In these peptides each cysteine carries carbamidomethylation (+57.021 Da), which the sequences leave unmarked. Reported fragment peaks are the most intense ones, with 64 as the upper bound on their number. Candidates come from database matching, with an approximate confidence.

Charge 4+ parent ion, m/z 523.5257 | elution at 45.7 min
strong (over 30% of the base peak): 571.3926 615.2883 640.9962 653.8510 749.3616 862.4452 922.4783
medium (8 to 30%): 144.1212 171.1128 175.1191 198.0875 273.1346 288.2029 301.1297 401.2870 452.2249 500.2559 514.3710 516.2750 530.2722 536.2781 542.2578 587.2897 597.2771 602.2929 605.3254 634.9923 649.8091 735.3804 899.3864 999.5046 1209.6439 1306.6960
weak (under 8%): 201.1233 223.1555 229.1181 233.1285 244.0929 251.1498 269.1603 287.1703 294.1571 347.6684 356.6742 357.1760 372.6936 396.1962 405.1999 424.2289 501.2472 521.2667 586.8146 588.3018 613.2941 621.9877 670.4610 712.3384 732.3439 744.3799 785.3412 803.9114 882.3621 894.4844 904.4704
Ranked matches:
* GIGTGVHYPPIHLFTYYR | 0.99
Theoretical neutral mass: 2090.0738 Da
Precursor mass error: -0.0 ppm
Matched intensity: 51%
Bonds covered: 13 of 17
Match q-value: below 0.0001
From protein: DegT/DnrJ/EryC1/StrS aminotransferase family protein (H16_B1639, Q0K0Q0)
Organism: Cupriavidus necator
Observed mass: 2090.074 Da
Peak annotations: 171.1128 [b2], 175.1191 [y1], 223.1555 [internal IH-CO], 251.1498 [internal IH], 273.1346 [internal HY-CO], 294.1571 [internal GVH], 301.1297 [internal HY], 500.2559 [y7++], 501.2472 [y3], 536.2781 [y12+++], 588.3018 [y14+++], 602.2929 [y4], 605.3254 [y9++], 621.9877 [y15+++], 640.9962 [y16+++], 653.8510 [y10++], 735.3804 [y11++], 749.3616 [y5], 803.9114 [y12++], 862.4452 [y6], 999.5046 [y7], 1209.6439 [y9], 1306.6960 [y10]

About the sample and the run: The sample originates from Cupriavidus necator H16. Cleaved with trypsin. The fragmentation method was HCD, and the measurements were made on Q Exactive HF.